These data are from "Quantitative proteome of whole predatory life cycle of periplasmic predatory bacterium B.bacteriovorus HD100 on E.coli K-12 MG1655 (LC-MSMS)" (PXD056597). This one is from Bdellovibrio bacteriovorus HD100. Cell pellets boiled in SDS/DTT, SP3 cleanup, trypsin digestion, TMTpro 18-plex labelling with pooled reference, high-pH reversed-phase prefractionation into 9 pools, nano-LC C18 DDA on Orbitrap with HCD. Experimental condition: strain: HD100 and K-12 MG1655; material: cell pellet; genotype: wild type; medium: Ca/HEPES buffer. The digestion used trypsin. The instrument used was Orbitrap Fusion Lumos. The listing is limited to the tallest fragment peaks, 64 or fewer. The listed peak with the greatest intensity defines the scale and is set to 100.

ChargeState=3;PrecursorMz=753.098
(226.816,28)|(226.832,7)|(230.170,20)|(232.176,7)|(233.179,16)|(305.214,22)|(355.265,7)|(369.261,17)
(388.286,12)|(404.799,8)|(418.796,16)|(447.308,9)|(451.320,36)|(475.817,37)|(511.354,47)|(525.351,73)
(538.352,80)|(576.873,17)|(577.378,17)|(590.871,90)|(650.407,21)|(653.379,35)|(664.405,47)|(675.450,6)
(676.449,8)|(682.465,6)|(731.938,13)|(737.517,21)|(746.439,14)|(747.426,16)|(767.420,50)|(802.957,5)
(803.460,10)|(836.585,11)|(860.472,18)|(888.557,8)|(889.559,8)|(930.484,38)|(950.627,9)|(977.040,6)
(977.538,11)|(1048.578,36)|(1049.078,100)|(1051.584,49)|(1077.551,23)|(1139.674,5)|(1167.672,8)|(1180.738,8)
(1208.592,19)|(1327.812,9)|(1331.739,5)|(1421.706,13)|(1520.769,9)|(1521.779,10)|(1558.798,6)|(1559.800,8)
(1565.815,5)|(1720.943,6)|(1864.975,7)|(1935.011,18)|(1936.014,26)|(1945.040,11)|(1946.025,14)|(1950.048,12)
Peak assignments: 451.320 y1 +K[TMTpro] | 538.352 y2 +S | 653.379 y3 +D | 767.420 y4 +N | 930.484 y5 +Y | 1077.551 y6 +F | 1208.592 y7 +M | 1421.706 y10 +GGV | 1520.769 y11 +V | 737.517 b1 +[TMTpro]-K[TMTpro] | 369.261 b1^2+ | 836.585 b2 +V | 418.796 b2^2+ | 447.308 b3^2+ +G | 950.627 b4 +G | 475.817 b4^2+ | 525.351 b5^2+ +V | 1180.738 b6 +M | 590.871 b6^2+ | 1327.812 b7 +F | 664.405 b7^2+ | 802.957 b9^2+ +YN | 860.472 b10^2+ +D | 747.426 p-NH3^3+ | 305.214 tag ion | 803.460 b9^2+ isotope | 1521.779 y11 isotope
Candidate: [TMTpro]-K[TMTpro]VGGVMFYNDSK[TMTpro], very strong, 99%
Explained intensity: 55%; Backbone bonds with an ion: 11 of 11; Source protein: UDP-N-acetylmuramoylalanine--D-glutamate ligase (murD, Q6MIF8); Position in protein: 333-344; Organism: Bdellovibrio bacteriovorus; Order taken from the database: none